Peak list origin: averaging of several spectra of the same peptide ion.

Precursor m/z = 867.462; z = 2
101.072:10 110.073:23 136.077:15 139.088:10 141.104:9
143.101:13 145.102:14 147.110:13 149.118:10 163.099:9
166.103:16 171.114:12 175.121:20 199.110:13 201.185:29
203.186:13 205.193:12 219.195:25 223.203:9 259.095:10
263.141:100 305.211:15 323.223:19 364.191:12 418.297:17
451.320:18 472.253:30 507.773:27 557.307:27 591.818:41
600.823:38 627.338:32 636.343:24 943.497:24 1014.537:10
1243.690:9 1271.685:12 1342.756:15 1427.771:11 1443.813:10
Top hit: (+304.21)-RYGFDAVSAVTPF, probability 99%
PTMs: an iTRAQ 8-plex tag on the N-terminus; Formula: C74[13C]7H120N19[15N]O22; Theoretical neutral mass: 1732.9091 Da; Explained intensity: 53%; Source protein: N-acetylneuraminate lyase (nanA, P0A6L4); Position in protein: 97-109; Residues the ladder does not order: R1-D5, P12-F13
Matched peaks:
  136.08 immonium Y
  171.11 internal-AV
  199.11 internal-TP
  263.14 y2
  305.21 whole tag
  364.19 y3
  507.77 b6(2+)
  557.31 b7(2+)
  591.82 b8-H2O(2+)
  600.82 b8(2+)
  627.34 b9-H2O(2+)
  636.34 b9(2+)
  943.50 b5
  1014.54 b6
  1243.69 a9
  1271.69 b9

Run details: Sample organism: Escherichia coli. Fragmentation mode: HCD.